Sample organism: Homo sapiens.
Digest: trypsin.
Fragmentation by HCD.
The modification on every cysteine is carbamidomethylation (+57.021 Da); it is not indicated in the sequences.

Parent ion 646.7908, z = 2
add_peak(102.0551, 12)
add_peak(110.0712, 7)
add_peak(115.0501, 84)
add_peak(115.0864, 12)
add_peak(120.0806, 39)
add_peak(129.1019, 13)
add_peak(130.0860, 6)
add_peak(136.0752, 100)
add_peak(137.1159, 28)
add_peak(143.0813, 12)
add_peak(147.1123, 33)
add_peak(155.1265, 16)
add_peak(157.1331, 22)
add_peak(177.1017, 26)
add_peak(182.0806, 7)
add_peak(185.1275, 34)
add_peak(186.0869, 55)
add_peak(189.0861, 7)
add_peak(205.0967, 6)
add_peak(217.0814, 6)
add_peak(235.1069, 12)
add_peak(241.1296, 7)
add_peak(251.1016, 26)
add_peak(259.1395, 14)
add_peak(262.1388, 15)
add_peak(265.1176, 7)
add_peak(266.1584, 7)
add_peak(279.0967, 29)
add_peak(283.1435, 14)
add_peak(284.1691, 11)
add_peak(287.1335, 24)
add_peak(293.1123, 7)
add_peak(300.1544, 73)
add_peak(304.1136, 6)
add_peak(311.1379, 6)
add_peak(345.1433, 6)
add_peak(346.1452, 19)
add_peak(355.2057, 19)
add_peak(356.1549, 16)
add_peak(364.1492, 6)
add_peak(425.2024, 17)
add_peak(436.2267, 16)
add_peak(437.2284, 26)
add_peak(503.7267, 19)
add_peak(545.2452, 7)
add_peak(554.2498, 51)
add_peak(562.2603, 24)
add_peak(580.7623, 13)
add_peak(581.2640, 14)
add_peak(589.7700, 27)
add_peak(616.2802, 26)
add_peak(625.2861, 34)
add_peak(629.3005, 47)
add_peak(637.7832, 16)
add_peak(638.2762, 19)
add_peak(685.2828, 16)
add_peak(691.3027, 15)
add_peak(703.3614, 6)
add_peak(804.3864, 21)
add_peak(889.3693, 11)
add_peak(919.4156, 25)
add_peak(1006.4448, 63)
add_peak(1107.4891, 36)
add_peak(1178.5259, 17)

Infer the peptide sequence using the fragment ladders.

With a charge of 2+, the precursor at m/z 646.7908 amounts to 1291.567 Da as a neutral molecule.

Take water plus a proton (19.018) as the start and read the y series from the C-terminus:
y1 147.1123: +128.0945 = K
y2 262.1388: +115.0265 = D
y3 425.2024: +163.0636 = Y
y4 562.2603: +137.0579 = H
y5 691.3027: +129.0424 = E
y6 804.3864: +113.0837 = L/I
y7 919.4156: +115.0292 = D
y8 1006.4448: +87.0292 = S
y9 1107.4891: +101.0443 = T
y10 1178.5259: +71.0368 = A
Last y ion to whole peptide (MH+): 114.05 = maybe N, or G + G

We read the b series from the N-terminus, starting from a proton (1.007):
b 115.0501: +114.0428 = maybe N, or G + G
b 186.0869: +71.0368 = A
b 287.1335: +101.0466 = T

Result: [gap 114.0428]ATSDLEHYDK, incomplete where a mass is shown. L = Leu or Ile.

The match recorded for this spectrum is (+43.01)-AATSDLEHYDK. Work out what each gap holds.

- (+43.01)-A: calculated 114.043, observed 114.0428
The whole peptide comes to 1291.568 Da, against 1291.567 measured.

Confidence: 0.99
Annotation: 136.0752 Y immonium | 115.0501 b1 | 1006.4448 y8 | 186.0869 b2 | 554.2498 y9²⁺ | 1107.4891 y9 | 147.1123 y1 | 279.0967 int YD | 589.7700 y10²⁺ | 251.1016 int YD-CO | 919.4156 y7 | 287.1335 b3 | 562.2603 y4 | 804.3864 y6 | 503.7267 y8²⁺ | 638.2762 prec-NH3²⁺ | 1178.5259 y10 | 425.2024 y3 | 637.7832 prec-H2O²⁺ | 356.1549 b4-H2O | 262.1388 y2 | 691.3027 y5 | 259.1395 a3 | 581.2640 y10-H2O²⁺ 13C | 129.1019 y1-H2O | 580.7623 y10-H2O²⁺ | 102.0551 E immonium | 110.0712 H immonium | 189.0861 int TS | 130.0860 y1-NH3 | 304.1136 int TSD